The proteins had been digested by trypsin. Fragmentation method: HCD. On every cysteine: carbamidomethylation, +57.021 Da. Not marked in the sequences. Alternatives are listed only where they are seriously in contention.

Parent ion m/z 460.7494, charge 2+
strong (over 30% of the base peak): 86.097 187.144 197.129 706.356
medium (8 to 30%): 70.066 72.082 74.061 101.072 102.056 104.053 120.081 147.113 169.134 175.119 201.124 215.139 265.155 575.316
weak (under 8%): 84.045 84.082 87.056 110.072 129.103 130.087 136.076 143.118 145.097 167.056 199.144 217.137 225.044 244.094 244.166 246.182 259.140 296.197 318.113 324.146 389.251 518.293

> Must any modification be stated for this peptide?
No, nothing to report.

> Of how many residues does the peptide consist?
It has 8 residues.

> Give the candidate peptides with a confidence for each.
{"TLMGELTR": "almost certain, 99%"}

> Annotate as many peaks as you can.
187.144 (a2) | 86.097 (imm. L/I) | 706.356 (y6) | 197.129 (b2-H2O) | 575.316 (y5) | 215.139 (b2) | 104.053 (imm. M) | 175.119 (y1) | 74.061 (a1) | 102.056 (imm. E) | 84.045 (imm. E-H2O) | 389.251 (y3) | 318.113 (internal-MGE) | 259.140 (y2-NH3) | 518.293 (y4)